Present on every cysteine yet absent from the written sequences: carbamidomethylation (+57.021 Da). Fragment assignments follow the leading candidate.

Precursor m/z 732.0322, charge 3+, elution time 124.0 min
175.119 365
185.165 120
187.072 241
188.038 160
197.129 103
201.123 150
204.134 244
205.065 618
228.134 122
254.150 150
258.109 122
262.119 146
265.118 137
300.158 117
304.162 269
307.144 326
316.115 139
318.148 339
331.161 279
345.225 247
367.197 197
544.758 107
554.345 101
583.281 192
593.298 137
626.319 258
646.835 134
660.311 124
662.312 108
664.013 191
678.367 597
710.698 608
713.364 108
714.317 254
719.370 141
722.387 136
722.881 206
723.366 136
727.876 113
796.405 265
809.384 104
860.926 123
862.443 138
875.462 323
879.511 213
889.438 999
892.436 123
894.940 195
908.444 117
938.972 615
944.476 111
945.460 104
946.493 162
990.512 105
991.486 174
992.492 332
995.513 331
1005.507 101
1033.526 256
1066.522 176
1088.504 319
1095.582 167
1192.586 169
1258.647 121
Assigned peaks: y2+ (307.144) | y7+ (875.462) | y12++ (727.876) | y13++ (796.405) | y14++ (860.926) | y15++ (889.438) | y16++ (938.972) | y16+++ (626.319) | y17++ (995.513) | y17+++ (664.013) | b2+ (205.065) | b3+ (318.148) | b12++ (660.311) | b16++ (894.940) | b17++ (944.476) | y12-NH3++ (719.370) | b3-CH4SO+ (254.150) | b9-CH4SO+ (946.493) | precursor-CH4SO+++ (710.698)
Peptide matches:
#1 GM(+15.99)IVGEHNRPPDLELNVCK: 0.99
Modifications: oxidation on M2
Elemental formula: C92H152N28O30S2
Precursor error: +3.5 ppm
Bonds covered: 9 of 18
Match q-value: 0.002
Precursor neutral mass: 2193.075 Da
Stretches of unproven order: G1-M2, N8-D12, L13-N16, C18-K19

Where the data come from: For digestion, trypsin was used. The instrument in this experiment was Q Exactive; ions were fragmented by HCD.